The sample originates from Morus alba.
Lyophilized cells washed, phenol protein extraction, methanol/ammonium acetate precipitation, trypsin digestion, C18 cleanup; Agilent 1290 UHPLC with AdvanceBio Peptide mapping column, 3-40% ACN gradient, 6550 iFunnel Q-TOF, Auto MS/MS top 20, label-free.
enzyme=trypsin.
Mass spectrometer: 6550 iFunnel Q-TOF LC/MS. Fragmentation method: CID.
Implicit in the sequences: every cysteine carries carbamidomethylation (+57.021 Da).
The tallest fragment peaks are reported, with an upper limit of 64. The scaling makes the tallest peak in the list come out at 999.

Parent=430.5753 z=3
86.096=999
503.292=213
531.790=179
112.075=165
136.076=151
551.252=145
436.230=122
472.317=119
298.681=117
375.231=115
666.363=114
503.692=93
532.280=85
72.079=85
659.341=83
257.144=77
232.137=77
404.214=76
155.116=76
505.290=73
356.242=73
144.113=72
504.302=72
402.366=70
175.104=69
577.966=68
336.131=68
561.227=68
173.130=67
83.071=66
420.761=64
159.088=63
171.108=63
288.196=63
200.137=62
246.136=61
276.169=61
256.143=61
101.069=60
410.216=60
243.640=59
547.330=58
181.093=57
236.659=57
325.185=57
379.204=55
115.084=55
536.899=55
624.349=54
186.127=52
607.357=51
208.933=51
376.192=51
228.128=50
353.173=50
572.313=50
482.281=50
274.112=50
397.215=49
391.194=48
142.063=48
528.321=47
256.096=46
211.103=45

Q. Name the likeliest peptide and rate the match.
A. INPWIYQVTR, probability 90%

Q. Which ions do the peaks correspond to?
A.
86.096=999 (immonium L/I)
503.292=213 (y4+)
531.790=179 (y8++)
112.075=165 (?)
136.076=151 (immonium Y)
551.252=145 (?)
436.230=122 (?)
472.317=119 (?)
298.681=117 (?)
375.231=115 (y3+)
666.363=114 (y5+)
503.692=93 (?)
532.280=85 (?)
72.079=85 (immonium V)
659.341=83 (?)
257.144=77 (?)
232.137=77 (?)
404.214=76 (?)
155.116=76 (?)
505.290=73 (?)
356.242=73 (?)
144.113=72 (?)
504.302=72 (?)
402.366=70 (?)
175.104=69 (?)
577.966=68 (?)
336.131=68 (?)
561.227=68 (?)
173.130=67 (?)
83.071=66 (?)
420.761=64 (?)
159.088=63 (?)
171.108=63 (?)
288.196=63 (?)
200.137=62 (a2+)
246.136=61 (?)
276.169=61 (y2+)
256.143=61 (?)
101.069=60 (?)
410.216=60 (?)
243.640=59 (y4-NH3++)
547.330=58 (?)
181.093=57 (?)
236.659=57 (?)
325.185=57 (b3+)
379.204=55 (?)
115.084=55 (?)
536.899=55 (?)
624.349=54 (b5+)
186.127=52 (?)
607.357=51 (?)
208.933=51 (?)
376.192=51 (?)
228.128=50 (?)
353.173=50 (?)
572.313=50 (?)
482.281=50 (?)
274.112=50 (?)
397.215=49 (?)
391.194=48 (internal YQV)
142.063=48 (?)
528.321=47 (?)
256.096=46 (?)
211.103=45 (?)

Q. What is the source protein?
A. Lysosomal alpha-mannosidase (L484_008686, W9R0K3, Morus notabilis), residues 570 to 579.